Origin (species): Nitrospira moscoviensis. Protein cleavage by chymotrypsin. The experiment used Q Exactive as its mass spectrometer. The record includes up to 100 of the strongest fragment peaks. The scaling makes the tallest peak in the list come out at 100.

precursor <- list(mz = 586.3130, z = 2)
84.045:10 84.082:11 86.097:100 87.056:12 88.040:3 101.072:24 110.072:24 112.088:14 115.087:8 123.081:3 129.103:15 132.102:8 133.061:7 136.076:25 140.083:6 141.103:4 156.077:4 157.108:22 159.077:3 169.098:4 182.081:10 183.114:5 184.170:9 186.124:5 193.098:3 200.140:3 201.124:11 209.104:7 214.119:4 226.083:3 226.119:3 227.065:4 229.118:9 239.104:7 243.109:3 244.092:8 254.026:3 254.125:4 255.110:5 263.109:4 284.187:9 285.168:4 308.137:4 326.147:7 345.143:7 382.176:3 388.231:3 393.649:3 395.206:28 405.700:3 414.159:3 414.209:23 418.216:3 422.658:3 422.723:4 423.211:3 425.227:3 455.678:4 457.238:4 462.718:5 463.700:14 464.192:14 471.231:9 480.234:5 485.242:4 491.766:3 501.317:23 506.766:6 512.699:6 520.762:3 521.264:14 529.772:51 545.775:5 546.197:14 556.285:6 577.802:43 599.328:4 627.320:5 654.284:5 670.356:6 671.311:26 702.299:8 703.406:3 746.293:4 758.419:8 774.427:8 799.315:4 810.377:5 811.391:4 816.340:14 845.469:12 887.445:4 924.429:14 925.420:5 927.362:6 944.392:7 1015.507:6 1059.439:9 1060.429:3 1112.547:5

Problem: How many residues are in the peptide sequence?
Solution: The peptide has 10 residues.

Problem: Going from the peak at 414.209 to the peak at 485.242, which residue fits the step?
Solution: Spacing 71.033 -> alanine (A), residue mass 71.037.

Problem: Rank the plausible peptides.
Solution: RQEAADRNVI
Match confidence: 0.99

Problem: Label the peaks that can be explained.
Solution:
- 132.102: y1
- 501.317: y4
- 758.419: y7
- 887.445: y8
- 1015.507: y9
- 285.168: b2
- 414.209: b3
- 485.242: b4
- 556.285: b5
- 671.311: b6
- 471.231: b8^2
- 520.762: b9^2
- 670.356: y6-NH3
- 654.284: b6-NH3
- 810.377: b7-NH3
- 405.700: b7-NH3^2
- 924.429: b8-NH3
- 462.718: b8-NH3^2
- 577.802: precursor-NH3^2
- 84.045: immonium E-H2O
- 86.097: immonium L/I
- 87.056: immonium N
- 88.040: immonium D
- 101.072: immonium Q
- 112.088: immonium R-NH3

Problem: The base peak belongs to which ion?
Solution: That's immonium L/I at m/z 86.097, in other words the immonium ion of leucine or isoleucine.

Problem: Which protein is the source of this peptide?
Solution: OmpA-like domain-containing protein (NITMOv2_2507, A0A0K2GD97), residues 250 to 259.

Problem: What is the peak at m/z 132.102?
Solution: That peak, m/z 132.102, is y1: the last residue (I), charge 1+.